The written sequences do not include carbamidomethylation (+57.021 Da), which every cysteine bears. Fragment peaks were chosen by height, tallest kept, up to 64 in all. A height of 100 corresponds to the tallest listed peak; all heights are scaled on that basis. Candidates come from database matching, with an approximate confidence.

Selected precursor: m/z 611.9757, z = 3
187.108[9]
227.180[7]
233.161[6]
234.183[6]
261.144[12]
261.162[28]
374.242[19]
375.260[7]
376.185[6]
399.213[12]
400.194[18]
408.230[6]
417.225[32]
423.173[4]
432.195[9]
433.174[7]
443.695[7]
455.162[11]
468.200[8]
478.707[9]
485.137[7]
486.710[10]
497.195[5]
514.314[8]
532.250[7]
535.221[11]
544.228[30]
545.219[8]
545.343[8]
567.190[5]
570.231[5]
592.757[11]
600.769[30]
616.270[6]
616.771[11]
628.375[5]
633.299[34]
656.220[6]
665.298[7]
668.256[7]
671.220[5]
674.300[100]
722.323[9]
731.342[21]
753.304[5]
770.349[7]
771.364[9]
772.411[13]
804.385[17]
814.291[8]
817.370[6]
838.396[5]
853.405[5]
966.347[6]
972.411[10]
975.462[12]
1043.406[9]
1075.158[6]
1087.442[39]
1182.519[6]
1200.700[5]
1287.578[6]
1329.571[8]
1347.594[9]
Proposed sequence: ILFIFIDSDHTDNQR (very strong)
Precursor mass error: -0.2 ppm | Explained intensity: 61% | Cleavages seen: 10 of 14 | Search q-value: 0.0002 | Measured neutral mass: 1832.905 Da | Stretches of unproven order: S8-D9, N13-R15
Fragment annotation: 227.180 [b2], 261.162 [internal LF], 374.242 [b3], 376.185 [internal FID], 399.213 [y3-H2O], 400.194 [y3-NH3], 408.230 [internal FIF], 417.225 [y3], 486.710 [y8^2], 532.250 [y4], 535.221 [y9-H2O^2], 544.228 [y9^2], 600.769 [y10^2], 616.270 [y5-NH3], 633.299 [y5], 665.298 [y11-H2O^2], 674.300 [y11^2], 722.323 [y12-NH3^2], 770.349 [y6], 804.385 [y13^2], 972.411 [y8], 1087.442 [y9], 1182.519 [y10-H2O], 1329.571 [y11-H2O], 1347.594 [y11]

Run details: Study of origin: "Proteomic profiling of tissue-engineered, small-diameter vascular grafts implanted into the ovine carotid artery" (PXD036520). Material from Ovis aries was analysed. Digest: trypsin. MS used: timsTOF Pro.